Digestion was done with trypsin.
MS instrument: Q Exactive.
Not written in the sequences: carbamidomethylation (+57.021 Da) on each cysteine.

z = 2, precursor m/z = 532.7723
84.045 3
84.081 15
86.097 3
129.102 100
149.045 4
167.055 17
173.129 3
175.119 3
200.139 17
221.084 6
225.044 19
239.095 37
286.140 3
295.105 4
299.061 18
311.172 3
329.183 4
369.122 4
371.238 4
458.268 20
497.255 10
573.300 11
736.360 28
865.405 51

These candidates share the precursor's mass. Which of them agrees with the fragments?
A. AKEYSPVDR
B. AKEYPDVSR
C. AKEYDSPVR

C, which is AKEYDSPVR. How many b and y ions does each candidate match? 7 for A, 7 for B and 9 for C.

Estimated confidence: 99%
Labelled peaks: 865.41: y7, 736.36: y6, 458.27: y4, 200.14: b2, 84.08: imm(K-NH3), 573.30: y5, 497.26: y8++, 371.24: y3, 329.18: b3, 175.12: y1, 311.17: b3-H2O, 84.05: imm(E-H2O)